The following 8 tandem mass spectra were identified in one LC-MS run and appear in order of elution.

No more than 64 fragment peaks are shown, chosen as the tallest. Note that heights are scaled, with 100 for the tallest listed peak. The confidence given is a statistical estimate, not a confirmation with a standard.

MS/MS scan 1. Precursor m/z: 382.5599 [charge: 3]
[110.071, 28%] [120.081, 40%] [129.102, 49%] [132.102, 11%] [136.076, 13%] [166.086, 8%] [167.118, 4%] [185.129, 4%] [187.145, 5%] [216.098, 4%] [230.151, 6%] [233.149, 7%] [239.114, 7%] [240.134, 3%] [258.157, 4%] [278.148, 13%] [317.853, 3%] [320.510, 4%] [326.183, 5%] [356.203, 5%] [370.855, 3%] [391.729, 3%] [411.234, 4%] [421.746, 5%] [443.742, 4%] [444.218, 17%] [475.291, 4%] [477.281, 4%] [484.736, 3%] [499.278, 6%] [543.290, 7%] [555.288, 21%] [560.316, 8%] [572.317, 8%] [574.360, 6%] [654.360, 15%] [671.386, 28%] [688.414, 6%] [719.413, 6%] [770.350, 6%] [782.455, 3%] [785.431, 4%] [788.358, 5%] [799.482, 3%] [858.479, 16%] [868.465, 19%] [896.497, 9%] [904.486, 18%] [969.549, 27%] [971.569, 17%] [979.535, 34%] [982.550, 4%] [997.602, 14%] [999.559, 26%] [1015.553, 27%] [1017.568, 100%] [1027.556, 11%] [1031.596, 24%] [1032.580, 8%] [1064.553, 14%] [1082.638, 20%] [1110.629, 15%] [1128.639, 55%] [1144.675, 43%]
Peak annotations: 132.10 [y1]; 233.15 [y2]; 475.29 [y5]; 574.36 [y6]; 1017.57 [y10]; 230.15 [b2]; 572.32 [b5]; 671.39 [b6]; 799.48 [b7]; 999.56 [y10-H2O]; 555.29 [b5-NH3]; 278.15 [b5-NH3++]; 654.36 [b6-NH3]; 782.46 [b7-NH3]; 391.73 [b7-NH3++]; 896.50 [b9-NH3]; 499.28 [b10-NH3++]; 216.10 [int. GGT]; 444.22 [int. TRAD]
Top hit: KTRADVKGGTL, 0.99
Molecular formula: C48H88N16O16; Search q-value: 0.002; Species: Homo sapiens

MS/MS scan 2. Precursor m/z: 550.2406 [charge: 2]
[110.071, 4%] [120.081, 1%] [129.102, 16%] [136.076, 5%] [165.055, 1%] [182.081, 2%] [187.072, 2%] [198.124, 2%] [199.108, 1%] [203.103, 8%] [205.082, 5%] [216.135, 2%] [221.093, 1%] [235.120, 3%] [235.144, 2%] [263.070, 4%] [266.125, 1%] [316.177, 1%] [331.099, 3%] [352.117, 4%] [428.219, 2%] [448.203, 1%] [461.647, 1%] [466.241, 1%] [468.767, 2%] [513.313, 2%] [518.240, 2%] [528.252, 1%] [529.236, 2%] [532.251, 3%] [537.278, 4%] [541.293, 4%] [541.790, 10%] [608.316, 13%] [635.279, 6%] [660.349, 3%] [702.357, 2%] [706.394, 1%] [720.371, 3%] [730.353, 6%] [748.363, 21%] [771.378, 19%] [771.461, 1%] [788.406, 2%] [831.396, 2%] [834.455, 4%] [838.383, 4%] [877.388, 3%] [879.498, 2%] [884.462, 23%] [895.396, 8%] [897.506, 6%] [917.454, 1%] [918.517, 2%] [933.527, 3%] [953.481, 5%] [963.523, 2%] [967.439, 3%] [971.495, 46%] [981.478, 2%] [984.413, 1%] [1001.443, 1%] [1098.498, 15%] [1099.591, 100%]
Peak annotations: 205.08 [y2]; 352.12 [y3]; 235.12 [b2]; 635.28 [b6]; 748.36 [b7]; 895.40 [b8]; 448.20 [b8++]; 187.07 [y2-H2O]; 316.18 [b3-H2O]; 730.35 [b7-H2O]; 831.40 [b8-CH4SO]; 877.39 [b8-H2O]; 720.37 [a7]; 518.24 [p-CH4SO++]; 110.07 [imm. H]
Top hit: HPVEDGIM[+15.9949]DA, 0.90
Molecular formula: C45H70N12O18S; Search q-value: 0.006; Species: Homo sapiens
Probably mixed in: KSLYAARQY/2 at m/z 550.30, with 182.08 [y1]; 216.14 [b2]; 466.24 [y3]; 537.28 [y4]; 608.32 [y5]; 771.38 [y6]; 884.46 [y7]; 918.52 [b8]; 971.50 [y8]

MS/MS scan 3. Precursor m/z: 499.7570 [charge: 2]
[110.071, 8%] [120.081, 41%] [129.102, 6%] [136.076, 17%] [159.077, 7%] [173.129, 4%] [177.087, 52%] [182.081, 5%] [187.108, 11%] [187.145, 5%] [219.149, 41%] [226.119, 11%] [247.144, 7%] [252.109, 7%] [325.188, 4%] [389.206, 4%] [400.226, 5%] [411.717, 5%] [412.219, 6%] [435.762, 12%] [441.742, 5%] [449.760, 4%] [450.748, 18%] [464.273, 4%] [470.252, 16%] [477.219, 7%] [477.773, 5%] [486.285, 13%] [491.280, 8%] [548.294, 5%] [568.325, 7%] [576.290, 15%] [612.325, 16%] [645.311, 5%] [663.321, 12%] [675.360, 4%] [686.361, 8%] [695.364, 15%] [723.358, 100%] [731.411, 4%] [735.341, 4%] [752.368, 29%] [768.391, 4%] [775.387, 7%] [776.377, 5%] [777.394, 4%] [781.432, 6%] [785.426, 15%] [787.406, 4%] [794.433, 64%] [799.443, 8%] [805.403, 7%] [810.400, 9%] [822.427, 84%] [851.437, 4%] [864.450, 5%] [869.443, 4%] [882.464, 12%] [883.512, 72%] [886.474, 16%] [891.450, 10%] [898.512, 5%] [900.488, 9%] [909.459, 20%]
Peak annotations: 177.09 [y2]; 752.37 [y7]; 851.44 [y8]; 247.14 [b2]; 723.36 [b6]; 822.43 [b7]; 411.72 [b7++]; 909.46 [b8]; 159.08 [y2-H2O]; 735.34 [y7-NH3]; 805.40 [b7-NH3]; 891.45 [b8-H2O]; 219.15 [a2]; 695.36 [a6]; 794.43 [a7]; 187.11 [int. VS]; 226.12 [int. PQ]; 252.11 [int. NH]; 325.19 [int. PQV]; 412.22 [int. PQVS]; 477.22 [int. NHPQ]; 110.07 [imm. H]; 120.08 [imm. F]
Top hit: FVNHPQVSA, 0.99
Molecular formula: C45H67N13O13; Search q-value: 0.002; Species: Homo sapiens

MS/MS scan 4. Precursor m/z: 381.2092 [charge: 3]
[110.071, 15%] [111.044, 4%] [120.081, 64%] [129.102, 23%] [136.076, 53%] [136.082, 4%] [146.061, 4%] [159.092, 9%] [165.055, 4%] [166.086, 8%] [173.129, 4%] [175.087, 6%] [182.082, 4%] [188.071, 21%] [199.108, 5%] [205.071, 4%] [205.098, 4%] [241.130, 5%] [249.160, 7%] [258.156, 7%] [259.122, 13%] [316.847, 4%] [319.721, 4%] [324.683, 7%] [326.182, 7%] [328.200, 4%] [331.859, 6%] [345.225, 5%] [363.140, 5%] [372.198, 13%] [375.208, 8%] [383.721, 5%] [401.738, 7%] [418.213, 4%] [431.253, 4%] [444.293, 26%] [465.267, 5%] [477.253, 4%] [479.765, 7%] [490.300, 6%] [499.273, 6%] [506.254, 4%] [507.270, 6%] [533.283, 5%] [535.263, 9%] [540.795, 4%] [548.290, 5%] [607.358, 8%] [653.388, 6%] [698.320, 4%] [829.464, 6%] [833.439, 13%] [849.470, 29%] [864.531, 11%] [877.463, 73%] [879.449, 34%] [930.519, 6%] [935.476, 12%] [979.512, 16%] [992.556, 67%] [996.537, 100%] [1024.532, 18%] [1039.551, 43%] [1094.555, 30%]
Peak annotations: 345.23 [y3]; 444.29 [y4]; 607.36 [y5]; 258.16 [b2]; 372.20 [b3]; 535.26 [b4]; 698.32 [b5]; 477.25 [b7++]; 1024.53 [b8]; 328.20 [y3-NH3]; 241.13 [b2-NH3]; 507.27 [a4]; 996.54 [a8]; 375.21 [p-H2O+++]; 136.08 [imm. Y]
Top hit: TRNYYVRAV, 0.99
Molecular formula: C51H80N16O14; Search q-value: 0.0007; Species: Homo sapiens

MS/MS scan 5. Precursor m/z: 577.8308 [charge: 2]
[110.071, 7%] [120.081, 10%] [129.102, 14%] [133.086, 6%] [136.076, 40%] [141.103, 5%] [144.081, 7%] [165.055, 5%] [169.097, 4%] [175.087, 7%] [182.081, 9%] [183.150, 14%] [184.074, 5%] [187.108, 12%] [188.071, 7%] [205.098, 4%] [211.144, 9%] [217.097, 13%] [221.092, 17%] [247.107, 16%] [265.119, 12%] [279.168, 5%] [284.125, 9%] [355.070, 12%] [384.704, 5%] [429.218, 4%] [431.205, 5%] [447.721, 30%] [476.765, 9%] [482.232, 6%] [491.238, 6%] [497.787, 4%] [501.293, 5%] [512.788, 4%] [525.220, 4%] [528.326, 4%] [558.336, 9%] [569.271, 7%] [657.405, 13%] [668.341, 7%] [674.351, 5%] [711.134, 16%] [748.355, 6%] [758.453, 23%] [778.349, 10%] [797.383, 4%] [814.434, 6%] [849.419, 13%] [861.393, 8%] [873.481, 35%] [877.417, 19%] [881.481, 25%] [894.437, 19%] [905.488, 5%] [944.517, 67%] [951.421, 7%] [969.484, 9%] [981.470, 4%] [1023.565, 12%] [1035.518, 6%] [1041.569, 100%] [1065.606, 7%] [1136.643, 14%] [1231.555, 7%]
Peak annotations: 558.34 [y5]; 657.41 [y6]; 758.45 [y7]; 873.48 [y8]; 944.52 [y9]; 1041.57 [y10]; 211.14 [b2]; 881.48 [b8]; 497.79 [b9++]; 1065.61 [b10]; 1023.57 [y10-H2O]; 183.15 [a2]; 141.10 [int. PA-CO]; 169.10 [int. PA]; 284.13 [int. PAD]
Top hit: LPADTVQRIAA, 0.99
Molecular formula: C50H87N15O16; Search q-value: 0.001; Species: Homo sapiens

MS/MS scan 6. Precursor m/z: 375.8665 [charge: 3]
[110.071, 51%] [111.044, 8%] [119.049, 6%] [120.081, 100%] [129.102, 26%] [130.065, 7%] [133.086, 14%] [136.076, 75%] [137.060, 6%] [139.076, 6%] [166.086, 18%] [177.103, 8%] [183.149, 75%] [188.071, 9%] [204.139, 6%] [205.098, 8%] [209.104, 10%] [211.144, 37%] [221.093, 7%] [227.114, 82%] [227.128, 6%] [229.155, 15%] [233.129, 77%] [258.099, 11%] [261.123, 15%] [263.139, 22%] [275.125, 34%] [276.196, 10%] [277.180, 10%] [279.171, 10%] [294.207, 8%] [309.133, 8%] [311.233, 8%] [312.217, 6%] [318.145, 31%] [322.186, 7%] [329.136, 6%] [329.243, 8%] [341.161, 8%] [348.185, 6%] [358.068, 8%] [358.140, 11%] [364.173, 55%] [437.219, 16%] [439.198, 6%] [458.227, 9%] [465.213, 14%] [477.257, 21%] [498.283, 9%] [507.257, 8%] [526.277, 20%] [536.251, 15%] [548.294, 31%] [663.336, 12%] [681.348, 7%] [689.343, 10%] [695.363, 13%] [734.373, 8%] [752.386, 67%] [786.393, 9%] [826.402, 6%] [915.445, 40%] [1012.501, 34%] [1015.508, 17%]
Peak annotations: 227.11 [y2]; 364.17 [y3]; 477.26 [y4]; 548.29 [y5]; 695.36 [y6]; 348.19 [y6++]; 752.39 [y7]; 915.45 [y8]; 458.23 [y8++]; 1012.50 [y9]; 211.14 [b2]; 209.10 [y2-H2O]; 183.15 [a2]; 177.10 [int. GF-CO]; 205.10 [int. GF]; 221.09 [int. YG]; 233.13 [int. PY-CO]; 261.12 [int. PY]; 275.13 [int. HH]; 318.15 [int. PYG]; 322.19 [int. AIH]; 439.20 [int. YGFA]; 465.21 [int. PYGF]; 536.25 [int. PYGFA]; 110.07 [imm. H]; 120.08 [imm. F]; 136.08 [imm. Y]
Top hit: LPYGFAIHHA, 0.99
Molecular formula: C55H76N14O12; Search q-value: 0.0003; Species: Homo sapiens

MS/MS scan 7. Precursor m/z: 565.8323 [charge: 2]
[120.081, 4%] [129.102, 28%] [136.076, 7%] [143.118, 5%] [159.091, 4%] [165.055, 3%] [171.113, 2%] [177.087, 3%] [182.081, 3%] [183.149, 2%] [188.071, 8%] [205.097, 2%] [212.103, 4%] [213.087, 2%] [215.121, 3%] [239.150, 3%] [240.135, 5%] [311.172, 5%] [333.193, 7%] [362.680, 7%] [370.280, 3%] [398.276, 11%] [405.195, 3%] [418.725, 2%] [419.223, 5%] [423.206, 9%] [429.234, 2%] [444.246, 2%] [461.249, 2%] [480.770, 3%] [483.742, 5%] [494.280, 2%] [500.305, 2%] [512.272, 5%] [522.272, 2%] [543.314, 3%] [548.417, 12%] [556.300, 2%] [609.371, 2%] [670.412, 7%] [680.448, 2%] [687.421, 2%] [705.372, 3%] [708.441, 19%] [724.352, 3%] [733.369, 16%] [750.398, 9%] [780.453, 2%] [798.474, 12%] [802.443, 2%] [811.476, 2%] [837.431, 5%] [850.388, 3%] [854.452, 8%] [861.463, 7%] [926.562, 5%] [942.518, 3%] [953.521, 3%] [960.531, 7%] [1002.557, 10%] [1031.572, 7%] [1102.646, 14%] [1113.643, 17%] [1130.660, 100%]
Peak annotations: 205.10 [y1]; 333.19 [y2]; 461.25 [y3]; 687.42 [y5]; 802.44 [y6]; 1002.56 [y8]; 444.25 [b4]; 670.41 [b6]; 798.47 [b7]; 926.56 [b8]; 780.45 [b7-H2O]; 1130.66 [p]; 159.09 [imm. W]
Top hit: KSIDLIQKW, 0.90
Molecular formula: C53H87N13O14; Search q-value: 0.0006; Species: Homo sapiens

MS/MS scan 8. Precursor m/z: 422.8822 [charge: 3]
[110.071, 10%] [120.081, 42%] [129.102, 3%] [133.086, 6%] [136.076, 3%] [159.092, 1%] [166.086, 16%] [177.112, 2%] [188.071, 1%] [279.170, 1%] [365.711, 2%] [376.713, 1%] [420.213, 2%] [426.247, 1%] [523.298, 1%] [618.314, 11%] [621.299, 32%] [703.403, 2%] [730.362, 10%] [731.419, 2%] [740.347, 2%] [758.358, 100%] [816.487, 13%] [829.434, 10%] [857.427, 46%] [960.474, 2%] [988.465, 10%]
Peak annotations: 166.09 [y1]; 279.17 [y2]; 621.30 [b5]; 758.36 [b6]; 857.43 [b7]; 988.47 [b8]; 740.35 [b6-H2O]; 420.21 [b7-H2O++]; 730.36 [a6]; 829.43 [a7]; 960.47 [a8]; 110.07 [imm. H]; 120.08 [imm. F]
Top hit: RTFTDHVMLF, 0.99
Molecular formula: C58H87N15O15S; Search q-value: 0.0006; Species: Homo sapiens

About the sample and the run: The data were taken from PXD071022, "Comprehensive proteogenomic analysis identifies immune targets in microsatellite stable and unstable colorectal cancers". Source organism: Homo sapiens. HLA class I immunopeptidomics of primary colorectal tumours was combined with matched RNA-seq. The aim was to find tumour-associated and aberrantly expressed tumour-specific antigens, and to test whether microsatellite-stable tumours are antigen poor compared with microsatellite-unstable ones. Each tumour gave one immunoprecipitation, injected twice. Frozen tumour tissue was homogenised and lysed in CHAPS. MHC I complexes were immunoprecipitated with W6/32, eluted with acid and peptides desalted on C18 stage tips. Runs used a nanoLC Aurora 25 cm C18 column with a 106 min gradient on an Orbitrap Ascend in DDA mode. Sample details: material: primary tumor tissue (colon); clinical group: colorectal adenocarcinoma; extract: HLA class I peptides (W6/32 immunoprecipitation). The peptides were not produced by a protease digestion step. Tandem mass spectra were obtained on Orbitrap Ascend.